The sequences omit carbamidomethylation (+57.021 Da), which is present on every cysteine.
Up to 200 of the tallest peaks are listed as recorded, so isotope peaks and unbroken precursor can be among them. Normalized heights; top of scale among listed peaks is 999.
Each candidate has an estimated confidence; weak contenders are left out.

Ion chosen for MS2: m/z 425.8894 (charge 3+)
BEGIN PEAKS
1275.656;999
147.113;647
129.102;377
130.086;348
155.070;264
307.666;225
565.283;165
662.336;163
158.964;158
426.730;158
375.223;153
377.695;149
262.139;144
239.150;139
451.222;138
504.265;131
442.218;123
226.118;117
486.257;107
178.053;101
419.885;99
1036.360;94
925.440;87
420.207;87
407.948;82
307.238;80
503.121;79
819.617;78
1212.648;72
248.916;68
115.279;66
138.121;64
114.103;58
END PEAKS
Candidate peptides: {"VRKDDGTELDK": "firm, 99%"}
Modifications: none
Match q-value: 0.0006
Neutral mass: 1274.646 Da
Residues the ladder does not order: V1-D5, G6-T7
Matched peaks: y1-H2O (129.102) | y1-NH3 (130.086) | y1 (147.113) | b2-NH3 (239.150) | y2 (262.139) | b5 2+ (307.666) | y3 (375.223) | b7-H2O 2+ (377.695) | p-H2O 3+ (419.885) | b8-H2O 2+ (442.218) | b8 2+ (451.222) | y4-H2O (486.257) | y4 (504.265) | y6 (662.336) | p (1275.656)

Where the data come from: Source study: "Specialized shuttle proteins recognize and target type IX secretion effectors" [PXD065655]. Biological source: Flavobacterium johnsoniae. Experimental condition: strain: CJ1827 (streptomycin-resistant derivative of ATCC 17061); material: cell lysate; medium: Casitone Yeast Extract (CYE); extract: anti-GFP co-immunoprecipitation after DSSO cross-linking. Proteolytic enzyme: trypsin. Measurements were performed with Q Exactive Plus as the instrument. Fragment peaks have been charge-reduced to 1+ wherever their charge could be determined.